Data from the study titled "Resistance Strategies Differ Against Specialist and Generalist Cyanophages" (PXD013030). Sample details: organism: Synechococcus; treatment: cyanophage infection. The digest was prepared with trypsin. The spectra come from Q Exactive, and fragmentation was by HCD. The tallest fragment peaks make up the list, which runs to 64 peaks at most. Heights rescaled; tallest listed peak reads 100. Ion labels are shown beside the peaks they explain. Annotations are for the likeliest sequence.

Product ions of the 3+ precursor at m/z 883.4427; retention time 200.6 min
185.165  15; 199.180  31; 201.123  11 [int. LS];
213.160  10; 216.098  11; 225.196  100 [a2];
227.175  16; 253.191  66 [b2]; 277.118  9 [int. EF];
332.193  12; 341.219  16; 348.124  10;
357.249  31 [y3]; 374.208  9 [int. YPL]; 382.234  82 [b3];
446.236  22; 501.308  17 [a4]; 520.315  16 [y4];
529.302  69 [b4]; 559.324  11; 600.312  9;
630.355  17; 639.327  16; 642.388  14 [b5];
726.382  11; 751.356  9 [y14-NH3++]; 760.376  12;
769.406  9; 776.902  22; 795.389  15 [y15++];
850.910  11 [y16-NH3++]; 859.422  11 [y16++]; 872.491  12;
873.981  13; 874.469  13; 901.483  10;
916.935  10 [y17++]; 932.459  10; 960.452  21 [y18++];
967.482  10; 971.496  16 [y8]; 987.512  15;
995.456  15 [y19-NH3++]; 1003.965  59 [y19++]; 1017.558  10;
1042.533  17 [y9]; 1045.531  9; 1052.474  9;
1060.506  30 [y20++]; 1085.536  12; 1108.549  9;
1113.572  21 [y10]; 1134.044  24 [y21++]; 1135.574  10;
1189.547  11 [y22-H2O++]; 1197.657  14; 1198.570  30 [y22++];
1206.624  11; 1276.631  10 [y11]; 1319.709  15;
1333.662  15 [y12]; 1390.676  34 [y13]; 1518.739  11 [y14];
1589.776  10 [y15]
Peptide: [Delta:H(2)C(2)]-LLEFLSSDQAQGGYAAANHEYPLK, probability 90%
Mods: an acetaldehyde adduct on the N-terminus | Monoisotopic mass: 2647.2918 Da | Matched intensity: 65%